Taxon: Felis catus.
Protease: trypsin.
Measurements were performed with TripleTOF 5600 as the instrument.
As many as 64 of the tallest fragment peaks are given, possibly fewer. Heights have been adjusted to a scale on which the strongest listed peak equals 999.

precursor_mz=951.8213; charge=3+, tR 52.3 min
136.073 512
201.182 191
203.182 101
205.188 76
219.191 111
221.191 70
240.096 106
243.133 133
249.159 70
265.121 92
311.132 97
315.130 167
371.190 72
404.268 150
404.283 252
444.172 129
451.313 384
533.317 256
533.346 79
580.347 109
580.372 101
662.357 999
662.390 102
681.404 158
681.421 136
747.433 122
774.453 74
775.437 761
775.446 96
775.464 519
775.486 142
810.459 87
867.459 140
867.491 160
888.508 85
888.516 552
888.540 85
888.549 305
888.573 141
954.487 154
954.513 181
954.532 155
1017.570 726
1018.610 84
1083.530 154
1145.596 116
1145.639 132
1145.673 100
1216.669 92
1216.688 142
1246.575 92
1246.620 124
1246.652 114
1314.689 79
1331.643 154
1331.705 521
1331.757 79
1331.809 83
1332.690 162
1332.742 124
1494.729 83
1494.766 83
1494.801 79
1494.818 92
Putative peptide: [iTRAQ8plex]-VEEILEQADYLYESGETEK[iTRAQ8plex] (prob. 99%)
Modifications: an iTRAQ 8-plex tag on the N-terminus and an iTRAQ 8-plex tag on K19 | Elemental formula: C112[13C]14H197N27[15N]2O45 | Precursor error: -0.3 ppm | Matched intensity: 47% | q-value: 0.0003 | Organism: Felis catus | Observed mass: 2852.442 Da | Order not fixed by the main ion series: T17-E18
Peak assignments:
451.313	y1
681.404	y3
810.459	y4
867.459	y5
954.513	y6
1083.530	y7
1246.620	y8
404.283	b1
533.317	b2
662.357	b3
775.446	b4
888.540	b5
1017.570	b6
1145.639	b7
1216.669	b8
1331.705	b9
1494.766	b10
1314.689	b9-NH3
243.133	int EI
315.130	int QAD
371.190	int LEQ
444.172	int EQAD
136.073	Y immonium